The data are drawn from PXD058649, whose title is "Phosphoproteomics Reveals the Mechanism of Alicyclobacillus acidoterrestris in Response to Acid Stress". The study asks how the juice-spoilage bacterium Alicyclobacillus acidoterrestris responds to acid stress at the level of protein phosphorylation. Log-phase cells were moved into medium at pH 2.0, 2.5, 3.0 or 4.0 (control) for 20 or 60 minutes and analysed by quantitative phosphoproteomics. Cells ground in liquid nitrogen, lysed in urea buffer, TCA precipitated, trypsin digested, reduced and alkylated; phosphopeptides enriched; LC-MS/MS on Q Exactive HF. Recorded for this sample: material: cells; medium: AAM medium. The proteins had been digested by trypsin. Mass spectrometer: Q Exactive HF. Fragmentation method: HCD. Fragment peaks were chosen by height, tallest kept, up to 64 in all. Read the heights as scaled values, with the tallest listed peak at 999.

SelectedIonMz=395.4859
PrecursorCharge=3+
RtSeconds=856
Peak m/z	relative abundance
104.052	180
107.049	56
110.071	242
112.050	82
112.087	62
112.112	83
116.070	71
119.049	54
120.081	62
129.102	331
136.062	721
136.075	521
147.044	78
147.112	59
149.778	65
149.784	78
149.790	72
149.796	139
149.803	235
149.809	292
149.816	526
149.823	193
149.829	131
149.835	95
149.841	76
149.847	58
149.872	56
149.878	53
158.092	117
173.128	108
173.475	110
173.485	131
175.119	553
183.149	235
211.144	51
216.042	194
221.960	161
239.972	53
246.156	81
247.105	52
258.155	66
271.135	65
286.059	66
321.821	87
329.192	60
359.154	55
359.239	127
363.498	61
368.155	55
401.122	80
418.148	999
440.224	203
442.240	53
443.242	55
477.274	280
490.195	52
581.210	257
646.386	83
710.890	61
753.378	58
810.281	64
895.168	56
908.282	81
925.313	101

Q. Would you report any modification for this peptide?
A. Yes, this peptide has phosphorylation on Y7.

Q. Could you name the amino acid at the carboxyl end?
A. Arginine (R).

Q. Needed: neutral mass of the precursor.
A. Taking the proton mass 1.00728 off the m/z and then multiplying by 3 gives 1183.436 Da.

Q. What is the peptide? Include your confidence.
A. MKDDNYY[Phospho]R (high)

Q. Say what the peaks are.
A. imm M at 104.052, imm R-NH3 at 112.087, imm Y at 136.075, y1-NH3 at 158.092, y1 at 175.119, imm Y(ph) at 216.042, int. KDD at 359.154, y2-NH3 at 401.122, y2 at 418.148, b4 at 490.195, y3 at 581.210, y5 at 810.281, y6-NH3 at 908.282, y6 at 925.313

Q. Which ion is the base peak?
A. What appears at m/z 418.148 is y2, namely the last 2 residues (YR), charge 1+.